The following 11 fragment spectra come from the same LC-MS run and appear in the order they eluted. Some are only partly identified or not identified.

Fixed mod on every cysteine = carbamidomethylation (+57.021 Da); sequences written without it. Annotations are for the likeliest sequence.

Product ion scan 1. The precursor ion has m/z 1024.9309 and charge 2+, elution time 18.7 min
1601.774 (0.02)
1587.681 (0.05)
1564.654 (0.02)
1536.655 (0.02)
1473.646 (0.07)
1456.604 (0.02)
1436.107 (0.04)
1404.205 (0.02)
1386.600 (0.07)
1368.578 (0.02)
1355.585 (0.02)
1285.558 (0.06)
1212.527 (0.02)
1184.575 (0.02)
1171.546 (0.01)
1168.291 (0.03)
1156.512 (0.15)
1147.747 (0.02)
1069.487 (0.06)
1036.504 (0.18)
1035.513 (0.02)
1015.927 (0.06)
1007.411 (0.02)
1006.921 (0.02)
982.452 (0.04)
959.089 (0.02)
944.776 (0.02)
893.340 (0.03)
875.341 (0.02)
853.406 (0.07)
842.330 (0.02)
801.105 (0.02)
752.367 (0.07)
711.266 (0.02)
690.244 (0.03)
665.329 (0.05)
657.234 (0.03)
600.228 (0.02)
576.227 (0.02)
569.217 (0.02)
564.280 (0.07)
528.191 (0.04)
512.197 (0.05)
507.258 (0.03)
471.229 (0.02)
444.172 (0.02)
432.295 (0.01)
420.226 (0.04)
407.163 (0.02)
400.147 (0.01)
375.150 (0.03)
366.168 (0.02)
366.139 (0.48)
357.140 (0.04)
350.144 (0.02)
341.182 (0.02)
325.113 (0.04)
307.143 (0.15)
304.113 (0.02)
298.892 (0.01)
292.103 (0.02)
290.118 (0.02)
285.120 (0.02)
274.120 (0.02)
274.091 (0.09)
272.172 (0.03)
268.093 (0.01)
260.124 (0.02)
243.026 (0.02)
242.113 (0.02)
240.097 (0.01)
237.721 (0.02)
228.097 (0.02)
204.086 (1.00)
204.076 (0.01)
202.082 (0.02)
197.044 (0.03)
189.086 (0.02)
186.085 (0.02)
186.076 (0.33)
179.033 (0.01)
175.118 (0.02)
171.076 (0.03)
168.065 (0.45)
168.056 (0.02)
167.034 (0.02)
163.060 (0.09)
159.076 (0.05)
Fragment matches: 159.076: b2, 242.113: b3-H2O, 260.124: b3, 290.118: y2-NH3, 304.113: internal-TDS, 307.143: y2, 357.140: b4-H2O, 375.150: b4, 420.226: y3, 444.172: b5-H2O, 507.258: y4, 564.280: y5, 576.227: b6, 665.329: y6, 752.367: y7, 853.406: y8, 875.341: b9-H2O, 893.340: b9, 982.452: y9, 1015.927: precursor-H2O(2+), 1069.487: y10, 1156.512: y11, 1285.558: y12, 1368.578: y13-H2O, 1386.600: y13, 1456.604: y14-NH3, 1473.646: y14, 1587.681: y15
Peptide call: TGTDSNSTESSETSTGSLCK (0.99)
Calculated mass: 2047.8488 Da; Mass error: -0.8 ppm; Matched intensity: 26%

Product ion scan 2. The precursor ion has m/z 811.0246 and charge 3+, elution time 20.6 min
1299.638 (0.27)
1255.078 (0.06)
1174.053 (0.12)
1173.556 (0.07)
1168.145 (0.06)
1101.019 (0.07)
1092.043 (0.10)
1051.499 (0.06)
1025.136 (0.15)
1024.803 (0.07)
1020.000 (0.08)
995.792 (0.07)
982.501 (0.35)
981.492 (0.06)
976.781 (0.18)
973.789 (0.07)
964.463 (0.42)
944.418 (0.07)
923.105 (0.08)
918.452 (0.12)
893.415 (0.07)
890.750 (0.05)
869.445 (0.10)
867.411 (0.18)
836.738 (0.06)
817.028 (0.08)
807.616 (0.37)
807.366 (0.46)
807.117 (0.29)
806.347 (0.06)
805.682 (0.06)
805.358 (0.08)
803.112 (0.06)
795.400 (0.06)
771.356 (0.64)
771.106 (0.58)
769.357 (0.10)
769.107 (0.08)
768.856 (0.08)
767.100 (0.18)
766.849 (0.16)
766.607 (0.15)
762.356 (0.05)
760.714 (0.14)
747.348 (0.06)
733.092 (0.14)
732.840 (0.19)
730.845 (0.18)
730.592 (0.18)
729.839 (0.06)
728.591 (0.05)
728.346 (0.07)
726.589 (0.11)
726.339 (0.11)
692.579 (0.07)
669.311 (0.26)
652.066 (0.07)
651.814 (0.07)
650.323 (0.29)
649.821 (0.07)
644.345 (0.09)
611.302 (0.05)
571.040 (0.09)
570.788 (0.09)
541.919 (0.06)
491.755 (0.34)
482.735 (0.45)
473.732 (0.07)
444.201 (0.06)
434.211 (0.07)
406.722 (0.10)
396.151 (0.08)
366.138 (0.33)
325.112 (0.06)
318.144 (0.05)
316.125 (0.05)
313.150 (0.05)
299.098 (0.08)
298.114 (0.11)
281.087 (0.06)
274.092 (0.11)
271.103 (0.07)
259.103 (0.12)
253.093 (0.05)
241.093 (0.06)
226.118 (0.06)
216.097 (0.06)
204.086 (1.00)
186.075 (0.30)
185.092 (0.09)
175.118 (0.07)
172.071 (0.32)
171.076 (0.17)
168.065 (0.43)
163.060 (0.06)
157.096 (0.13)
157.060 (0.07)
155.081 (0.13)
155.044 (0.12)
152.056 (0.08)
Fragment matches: 157.096: a2, 185.092: b2, 434.211: y7(2+), 444.201: y3, 473.732: y8-H2O(2+), 482.735: y8(2+), 669.311: y5, 867.411: y7, 964.463: y8, 1051.499: y9
Peptide call: SPSQNSQQSFDSSSPPTPQCHK (0.90)
Calculated mass: 2430.0506 Da; Mass error: +0.6 ppm; Matched intensity: 12%

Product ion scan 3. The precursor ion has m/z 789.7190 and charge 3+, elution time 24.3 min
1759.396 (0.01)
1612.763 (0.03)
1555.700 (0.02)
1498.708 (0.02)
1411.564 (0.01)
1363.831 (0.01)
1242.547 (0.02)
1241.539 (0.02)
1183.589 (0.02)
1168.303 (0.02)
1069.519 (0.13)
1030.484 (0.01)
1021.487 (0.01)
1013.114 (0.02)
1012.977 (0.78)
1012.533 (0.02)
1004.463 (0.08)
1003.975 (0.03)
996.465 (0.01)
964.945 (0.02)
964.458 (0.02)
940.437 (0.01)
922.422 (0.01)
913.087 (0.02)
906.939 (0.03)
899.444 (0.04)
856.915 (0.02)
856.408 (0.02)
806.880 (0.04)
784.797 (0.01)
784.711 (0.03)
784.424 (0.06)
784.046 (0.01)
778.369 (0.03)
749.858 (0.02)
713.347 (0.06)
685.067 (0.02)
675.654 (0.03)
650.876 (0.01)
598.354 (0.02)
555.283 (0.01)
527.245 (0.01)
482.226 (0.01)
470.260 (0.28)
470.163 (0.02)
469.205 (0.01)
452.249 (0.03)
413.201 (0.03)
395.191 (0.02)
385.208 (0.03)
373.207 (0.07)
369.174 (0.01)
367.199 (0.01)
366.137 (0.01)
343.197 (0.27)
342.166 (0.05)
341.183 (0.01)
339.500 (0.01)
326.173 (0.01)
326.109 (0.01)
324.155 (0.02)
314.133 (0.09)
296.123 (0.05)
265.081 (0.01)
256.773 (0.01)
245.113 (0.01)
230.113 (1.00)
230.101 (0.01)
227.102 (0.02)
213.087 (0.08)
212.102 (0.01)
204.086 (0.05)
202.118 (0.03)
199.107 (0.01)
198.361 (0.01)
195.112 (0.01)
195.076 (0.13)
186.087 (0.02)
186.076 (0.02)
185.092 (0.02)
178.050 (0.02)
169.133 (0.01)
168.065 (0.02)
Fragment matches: 195.112: internal-PP, 199.107: internal-PE-CO, 202.118: a2, 212.102: b2-H2O, 213.087: b2-NH3, 227.102: internal-PE, 230.113: b2, 296.123: internal-PDT-H2O, 314.133: internal-PDT, 324.155: internal-PPE, 326.173: b3-NH3, 343.197: b3, 373.207: y3, 413.201: internal-PDTV, 452.249: y4-H2O, 470.260: y4, 527.245: internal-PDTVN, 598.354: y5, 675.654: y20(3+), 713.347: y21(3+), 749.858: y15(2+), 784.046: precursor-NH3(3+), 784.424: y7, 806.880: y16(2+), 856.408: y17(2+), 856.915: y17(2+) 13C, 899.444: y8, 906.939: y18(2+), 940.437: b19-H2O(2+), 964.458: y19(2+), 1003.975: y20-H2O(2+), 1004.463: y20-NH3(2+), 1012.533: y9, 1012.977: y20(2+), 1069.519: y21(2+), 1183.589: y11, 1498.708: y15, 1612.763: y16
Peptide call: TQIPDTVNGGNSGNLDGEKPPEK (0.99)
Calculated mass: 2366.1350 Da; Mass error: +0.1 ppm; Matched intensity: 80%

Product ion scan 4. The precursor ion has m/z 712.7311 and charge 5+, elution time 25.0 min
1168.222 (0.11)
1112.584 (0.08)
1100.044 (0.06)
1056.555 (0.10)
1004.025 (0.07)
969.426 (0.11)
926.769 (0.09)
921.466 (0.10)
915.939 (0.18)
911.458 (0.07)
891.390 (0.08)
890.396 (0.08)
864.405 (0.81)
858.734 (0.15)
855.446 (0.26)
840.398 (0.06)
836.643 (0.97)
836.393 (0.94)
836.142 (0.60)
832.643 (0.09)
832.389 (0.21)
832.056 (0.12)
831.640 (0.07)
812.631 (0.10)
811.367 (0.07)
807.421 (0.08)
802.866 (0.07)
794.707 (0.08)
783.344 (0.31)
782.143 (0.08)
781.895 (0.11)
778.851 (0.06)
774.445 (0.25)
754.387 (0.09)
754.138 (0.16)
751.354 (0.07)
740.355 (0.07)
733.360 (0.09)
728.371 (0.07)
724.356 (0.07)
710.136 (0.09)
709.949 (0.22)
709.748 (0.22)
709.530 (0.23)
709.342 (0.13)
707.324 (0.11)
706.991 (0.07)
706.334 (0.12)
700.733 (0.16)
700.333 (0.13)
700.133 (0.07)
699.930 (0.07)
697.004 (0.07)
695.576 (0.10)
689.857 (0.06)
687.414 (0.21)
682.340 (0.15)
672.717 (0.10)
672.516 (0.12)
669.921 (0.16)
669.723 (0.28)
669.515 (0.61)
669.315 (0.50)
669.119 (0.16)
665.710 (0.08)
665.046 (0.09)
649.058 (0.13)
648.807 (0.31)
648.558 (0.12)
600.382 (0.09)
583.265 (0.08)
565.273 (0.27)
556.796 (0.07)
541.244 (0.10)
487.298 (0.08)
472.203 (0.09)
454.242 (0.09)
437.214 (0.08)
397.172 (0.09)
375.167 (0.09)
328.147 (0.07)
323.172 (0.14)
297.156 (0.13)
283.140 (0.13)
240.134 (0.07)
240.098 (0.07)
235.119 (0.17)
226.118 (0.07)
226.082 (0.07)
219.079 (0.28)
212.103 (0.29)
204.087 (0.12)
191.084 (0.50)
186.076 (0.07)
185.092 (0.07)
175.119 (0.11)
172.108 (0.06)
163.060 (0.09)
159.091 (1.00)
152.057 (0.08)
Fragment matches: 159.091: immonium W, 175.119: y1, 191.084: a2, 219.079: b2, 323.172: internal-PPQ, 375.167: internal-PNY, 437.214: internal-PPQN, 487.298: y4, 541.244: b5, 556.796: y10(2+), 565.273: internal-PPQNQ, 600.382: y5, 669.119: y28(5+), 669.315: y28(5+) 13C, 669.515: y28(5+) 13C2, 687.414: y6, 699.930: precursor-CH4SO(5+), 700.133: precursor-CH4SO(5+) 13C, 700.333: precursor-CH4SO(5+) 13C2, 724.356: y13-H2O(2+), 733.360: y13(2+), 751.354: internal-PPQNQW, 774.445: y7, 783.344: b7, 832.056: y21(3+), 832.389: y21(3+) 13C, 864.405: y22(3+), 915.939: y16(2+), 969.426: b8, 1112.584: y10
Peptide call: M[Oxidation]APPQNQWPNYEEKPHMHTDSNHSSIAIQR (0.90)
Calculated mass: 3558.6157 Da; Mass error: +1.0 ppm; Matched intensity: 41%

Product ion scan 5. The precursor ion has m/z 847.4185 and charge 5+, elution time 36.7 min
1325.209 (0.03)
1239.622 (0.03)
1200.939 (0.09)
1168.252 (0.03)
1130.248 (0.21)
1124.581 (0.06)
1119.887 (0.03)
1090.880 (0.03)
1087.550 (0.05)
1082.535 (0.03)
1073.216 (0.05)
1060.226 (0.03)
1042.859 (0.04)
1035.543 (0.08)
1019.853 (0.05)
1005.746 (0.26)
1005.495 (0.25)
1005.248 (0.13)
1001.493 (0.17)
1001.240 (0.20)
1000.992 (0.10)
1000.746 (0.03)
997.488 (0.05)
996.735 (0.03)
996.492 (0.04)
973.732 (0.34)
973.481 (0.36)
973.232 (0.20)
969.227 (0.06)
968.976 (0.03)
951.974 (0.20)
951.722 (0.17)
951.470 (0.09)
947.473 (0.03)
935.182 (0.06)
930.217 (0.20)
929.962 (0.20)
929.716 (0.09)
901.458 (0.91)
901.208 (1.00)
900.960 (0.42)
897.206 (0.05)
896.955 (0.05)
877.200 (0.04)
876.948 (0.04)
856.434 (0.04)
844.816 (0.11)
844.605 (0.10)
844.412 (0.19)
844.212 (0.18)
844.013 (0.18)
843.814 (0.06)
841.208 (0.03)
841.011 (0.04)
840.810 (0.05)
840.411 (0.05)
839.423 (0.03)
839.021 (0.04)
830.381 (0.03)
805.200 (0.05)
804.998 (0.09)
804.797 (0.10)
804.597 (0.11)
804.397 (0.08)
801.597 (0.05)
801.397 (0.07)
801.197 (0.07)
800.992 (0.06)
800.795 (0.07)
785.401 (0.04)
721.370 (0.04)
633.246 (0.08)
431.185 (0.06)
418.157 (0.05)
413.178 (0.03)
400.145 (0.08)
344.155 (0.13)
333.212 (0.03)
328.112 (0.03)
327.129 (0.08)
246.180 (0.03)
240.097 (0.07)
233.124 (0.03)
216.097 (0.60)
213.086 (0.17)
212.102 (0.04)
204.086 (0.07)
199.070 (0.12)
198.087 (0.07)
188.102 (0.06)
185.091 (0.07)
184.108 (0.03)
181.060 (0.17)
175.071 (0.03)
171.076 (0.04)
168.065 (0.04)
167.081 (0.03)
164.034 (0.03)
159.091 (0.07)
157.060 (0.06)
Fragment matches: 159.091: immonium W, 188.102: a2, 198.087: b2-H2O, 199.070: b2-NH3, 216.097: b2, 246.180: y2, 327.129: b3-NH3, 333.212: y3, 344.155: b3, 413.178: b4-H2O, 431.185: b4, 633.246: b6, 804.397: y36(5+), 804.597: y36(5+) 13C, 804.797: y36(5+) 13C2, 804.998: y36(5+) 13C3, 843.814: precursor-H2O(5+), 844.013: precursor-NH3(5+), 844.212: precursor-NH3(5+) 13C, 844.412: precursor-NH3(5+) 13C2, 844.605: precursor-NH3(5+) 13C3, 935.182: y25(3+), 1035.543: y9, 1130.248: y30(3+)
Peptide call: SQQSSDPDPNCVDRPVEGYLAVAVVRRSDTSLTWNSVK (0.90)
Calculated mass: 4232.0556 Da; Mass error: +0.1 ppm; Matched intensity: 26%

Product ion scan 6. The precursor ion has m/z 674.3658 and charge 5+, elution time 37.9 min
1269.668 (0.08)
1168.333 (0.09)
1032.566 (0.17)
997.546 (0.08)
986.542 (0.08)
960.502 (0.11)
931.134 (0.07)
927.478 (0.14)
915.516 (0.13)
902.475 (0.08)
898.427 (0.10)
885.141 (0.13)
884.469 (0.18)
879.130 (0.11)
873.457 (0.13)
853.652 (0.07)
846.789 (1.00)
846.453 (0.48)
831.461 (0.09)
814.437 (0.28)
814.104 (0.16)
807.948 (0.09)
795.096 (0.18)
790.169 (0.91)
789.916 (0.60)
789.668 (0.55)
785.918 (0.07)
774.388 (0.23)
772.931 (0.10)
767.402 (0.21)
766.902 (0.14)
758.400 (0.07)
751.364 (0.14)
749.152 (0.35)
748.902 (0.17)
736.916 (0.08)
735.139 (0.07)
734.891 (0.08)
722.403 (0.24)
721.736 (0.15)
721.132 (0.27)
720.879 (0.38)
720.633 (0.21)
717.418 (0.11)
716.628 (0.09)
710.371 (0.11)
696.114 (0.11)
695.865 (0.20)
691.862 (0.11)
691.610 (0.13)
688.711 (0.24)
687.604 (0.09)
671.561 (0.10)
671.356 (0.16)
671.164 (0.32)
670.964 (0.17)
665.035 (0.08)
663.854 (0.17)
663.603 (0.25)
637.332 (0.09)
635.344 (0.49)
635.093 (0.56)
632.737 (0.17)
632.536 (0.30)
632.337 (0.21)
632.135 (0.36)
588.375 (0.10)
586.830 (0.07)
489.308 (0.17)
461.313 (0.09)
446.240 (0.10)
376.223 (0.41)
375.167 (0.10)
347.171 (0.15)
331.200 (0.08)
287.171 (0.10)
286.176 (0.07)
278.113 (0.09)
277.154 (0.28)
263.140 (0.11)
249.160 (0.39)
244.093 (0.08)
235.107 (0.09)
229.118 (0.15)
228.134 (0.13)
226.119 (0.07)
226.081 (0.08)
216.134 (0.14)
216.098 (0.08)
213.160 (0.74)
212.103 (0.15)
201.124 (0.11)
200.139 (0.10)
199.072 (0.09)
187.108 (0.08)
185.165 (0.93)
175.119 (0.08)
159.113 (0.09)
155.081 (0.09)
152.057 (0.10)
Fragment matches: 185.165: a2, 212.103: internal-PGG, 213.160: b2, 278.113: internal-GGY, 287.171: y3-H2O, 375.167: internal-PGGY, 376.223: b3, 461.313: a4, 489.308: b4, 588.375: b5, 637.332: y6, 665.035: y19(3+), 670.964: precursor-NH3(5+), 671.164: precursor-NH3(5+) 13C, 688.711: y20(3+), 717.418: b6, 721.736: y21(3+), 736.916: y14(2+), 774.388: y7, 795.096: y23(3+), 807.948: y16(2+), 814.104: y24(3+), 814.437: b7-NH3, 831.461: b7, 846.453: y25(3+), 846.789: y25(3+) 13C, 873.457: y8, 884.469: y26(3+), 915.516: y18(2+), 927.478: y27(3+), 960.502: y28(3+), 986.542: y9, 1032.566: y20(2+)
Peptide call: LVYLVENPGGYVAYSKAATVTGKLVHANFGTK (0.99)
Calculated mass: 3366.7976 Da; Mass error: -1.5 ppm; Matched intensity: 39%

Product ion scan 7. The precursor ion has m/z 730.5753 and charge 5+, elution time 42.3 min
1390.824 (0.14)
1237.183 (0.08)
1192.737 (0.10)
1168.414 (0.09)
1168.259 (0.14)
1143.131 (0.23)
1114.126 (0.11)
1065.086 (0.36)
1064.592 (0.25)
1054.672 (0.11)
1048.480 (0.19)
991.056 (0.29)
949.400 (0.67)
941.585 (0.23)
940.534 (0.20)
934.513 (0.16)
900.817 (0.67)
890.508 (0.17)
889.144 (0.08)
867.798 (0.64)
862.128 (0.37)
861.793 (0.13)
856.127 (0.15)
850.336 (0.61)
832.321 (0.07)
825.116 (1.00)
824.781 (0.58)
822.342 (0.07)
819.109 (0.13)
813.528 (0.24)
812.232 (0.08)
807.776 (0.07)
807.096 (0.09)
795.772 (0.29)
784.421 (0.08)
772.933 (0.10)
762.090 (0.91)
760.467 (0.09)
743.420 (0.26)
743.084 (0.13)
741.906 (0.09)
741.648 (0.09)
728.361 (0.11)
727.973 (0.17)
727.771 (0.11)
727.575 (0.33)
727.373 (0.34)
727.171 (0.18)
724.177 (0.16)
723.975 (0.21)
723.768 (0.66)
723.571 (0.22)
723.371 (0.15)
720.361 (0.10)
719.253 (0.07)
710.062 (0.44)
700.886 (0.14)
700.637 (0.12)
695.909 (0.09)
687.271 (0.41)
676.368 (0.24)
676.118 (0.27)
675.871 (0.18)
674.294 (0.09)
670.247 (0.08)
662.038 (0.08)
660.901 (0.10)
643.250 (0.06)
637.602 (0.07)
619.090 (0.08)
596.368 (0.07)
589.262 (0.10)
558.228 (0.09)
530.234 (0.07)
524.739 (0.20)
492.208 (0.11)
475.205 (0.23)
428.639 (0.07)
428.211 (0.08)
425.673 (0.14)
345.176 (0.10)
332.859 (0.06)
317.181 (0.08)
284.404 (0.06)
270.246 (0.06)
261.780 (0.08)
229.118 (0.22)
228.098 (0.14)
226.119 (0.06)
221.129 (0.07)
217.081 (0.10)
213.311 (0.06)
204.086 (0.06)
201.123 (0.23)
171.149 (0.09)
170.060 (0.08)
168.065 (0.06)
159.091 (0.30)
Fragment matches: 201.123: y2-NH3, 723.371: y6, 727.171: precursor-NH3(5+), 727.373: precursor-NH3(5+) 13C, 727.575: precursor-NH3(5+) 13C2, 727.771: precursor-NH3(5+) 13C3, 822.342: a7, 824.781: y21(3+), 825.116: y21(3+) 13C, 832.321: b7-H2O, 850.336: b7, 900.817: y23(3+), 949.400: b8, 1168.259: b30(3+)
Peptide call: EQSNPYMVLDIDKLFHVRPVTQTDVYRADAK (0.60); alternatively other (0.40)

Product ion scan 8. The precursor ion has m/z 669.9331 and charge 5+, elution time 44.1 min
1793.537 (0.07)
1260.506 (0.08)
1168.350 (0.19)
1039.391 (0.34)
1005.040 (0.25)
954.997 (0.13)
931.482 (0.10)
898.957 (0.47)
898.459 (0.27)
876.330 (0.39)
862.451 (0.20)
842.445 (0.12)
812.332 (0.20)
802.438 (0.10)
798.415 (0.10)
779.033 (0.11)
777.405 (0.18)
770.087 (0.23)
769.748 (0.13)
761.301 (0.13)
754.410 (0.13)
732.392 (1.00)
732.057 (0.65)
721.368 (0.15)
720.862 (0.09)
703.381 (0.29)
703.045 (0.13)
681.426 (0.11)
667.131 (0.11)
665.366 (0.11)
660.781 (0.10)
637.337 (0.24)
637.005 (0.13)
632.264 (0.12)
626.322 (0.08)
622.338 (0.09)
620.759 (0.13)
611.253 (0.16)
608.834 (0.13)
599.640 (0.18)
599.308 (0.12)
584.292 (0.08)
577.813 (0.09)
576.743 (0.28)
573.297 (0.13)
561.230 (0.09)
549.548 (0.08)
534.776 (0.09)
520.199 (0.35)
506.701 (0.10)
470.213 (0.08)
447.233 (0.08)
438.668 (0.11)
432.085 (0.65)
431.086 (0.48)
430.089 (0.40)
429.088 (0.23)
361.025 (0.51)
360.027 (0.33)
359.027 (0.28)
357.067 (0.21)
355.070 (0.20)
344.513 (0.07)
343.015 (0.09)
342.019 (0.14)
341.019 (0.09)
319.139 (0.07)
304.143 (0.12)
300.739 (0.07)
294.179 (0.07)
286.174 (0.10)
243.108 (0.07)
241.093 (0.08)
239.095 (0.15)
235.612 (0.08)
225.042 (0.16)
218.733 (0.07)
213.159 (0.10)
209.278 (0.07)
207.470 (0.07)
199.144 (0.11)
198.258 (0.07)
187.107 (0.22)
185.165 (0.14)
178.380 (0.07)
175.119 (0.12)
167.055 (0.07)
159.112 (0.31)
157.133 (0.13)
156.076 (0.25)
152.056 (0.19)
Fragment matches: 175.119: y1, 286.174: internal-SVV, 304.143: b2, 438.668: b7(2+), 520.199: b8(2+), 534.776: y9(2+), 561.230: b4, 573.297: y5, 576.743: b9(2+), 599.308: y15(3+), 599.640: y15(3+) 13C, 611.253: b10-H2O(2+), 632.264: b5, 637.005: y16(3+), 637.337: y16(3+) 13C, 660.781: b11-H2O(2+), 703.045: y18(3+), 703.381: y18(3+) 13C, 720.862: y12(2+), 721.368: y12(2+) 13C, 732.057: y19(3+), 732.392: y19(3+) 13C, 761.301: b6, 769.748: y20(3+), 770.087: y20(3+) 13C, 777.405: y13(2+), 802.438: y7, 812.332: b7-CH4SO, 862.451: y22(3+), 876.330: b7, 898.459: y15(2+), 898.957: y15(2+) 13C, 931.482: y8, 954.997: y16(2+), 1039.391: b8
Peptide call: RM[Oxidation]PCAEDYLSVVLNQLCVLHEKTPVSDR (0.99)
Calculated mass: 3344.6316 Da; Mass error: -0.7 ppm; Matched intensity: 47%

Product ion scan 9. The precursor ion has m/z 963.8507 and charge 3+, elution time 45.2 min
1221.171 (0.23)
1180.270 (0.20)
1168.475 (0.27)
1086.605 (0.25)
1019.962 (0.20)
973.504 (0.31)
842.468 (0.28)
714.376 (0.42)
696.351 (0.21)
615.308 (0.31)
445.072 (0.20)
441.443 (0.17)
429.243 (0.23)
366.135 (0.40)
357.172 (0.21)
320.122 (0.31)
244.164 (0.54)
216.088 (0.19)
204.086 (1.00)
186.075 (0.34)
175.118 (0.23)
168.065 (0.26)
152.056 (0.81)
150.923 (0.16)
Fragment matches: 244.164: y2, 320.122: b3-H2O, 357.172: internal-ADGL, 429.243: y4, 615.308: y6, 696.351: y7-H2O, 714.376: y7, 842.468: y8, 973.504: y9, 1086.605: y10
Peptide call: YSSLAEAASKADGLAVIGVLMKVGEANPK (0.90)
Calculated mass: 2888.5317 Da; Mass error: -0.5 ppm; Matched intensity: 40%

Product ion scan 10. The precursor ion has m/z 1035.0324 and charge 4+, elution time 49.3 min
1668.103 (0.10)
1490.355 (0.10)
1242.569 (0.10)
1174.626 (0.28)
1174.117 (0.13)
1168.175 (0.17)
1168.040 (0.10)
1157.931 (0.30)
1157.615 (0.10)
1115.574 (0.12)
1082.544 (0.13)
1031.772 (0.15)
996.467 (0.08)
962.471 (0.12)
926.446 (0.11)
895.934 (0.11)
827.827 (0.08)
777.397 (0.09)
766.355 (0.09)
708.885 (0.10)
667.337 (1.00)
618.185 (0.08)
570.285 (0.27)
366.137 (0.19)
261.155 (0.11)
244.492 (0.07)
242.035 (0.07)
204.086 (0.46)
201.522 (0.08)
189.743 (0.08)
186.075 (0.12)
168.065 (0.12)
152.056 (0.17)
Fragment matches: 261.155: y2, 570.285: y5, 667.337: y6, 766.355: b7, 895.934: y16(2+), 962.471: b9, 1174.117: b21(2+), 1174.626: b21(2+) 13C
Peptide call: KPCPDPAPVQLIVQFLEQASKPSVNEQNQVQPPPDNK (0.60); alternatively other (0.40)

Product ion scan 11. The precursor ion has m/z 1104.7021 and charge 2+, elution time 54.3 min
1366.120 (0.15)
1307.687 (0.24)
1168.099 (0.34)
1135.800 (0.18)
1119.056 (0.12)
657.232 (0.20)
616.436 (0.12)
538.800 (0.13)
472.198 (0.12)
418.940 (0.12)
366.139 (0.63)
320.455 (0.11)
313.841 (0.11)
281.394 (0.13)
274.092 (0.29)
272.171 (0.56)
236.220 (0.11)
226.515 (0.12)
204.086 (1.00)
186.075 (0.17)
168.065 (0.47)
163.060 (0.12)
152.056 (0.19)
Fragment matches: 272.171: y2, 1135.800: b10
Peptide call: LLLLLLLVFPATVLFRGGPR (0.60); alternatively other (0.40)

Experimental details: The peptides come from proteins digested with trypsin. MS2 fragmentation method: HCD.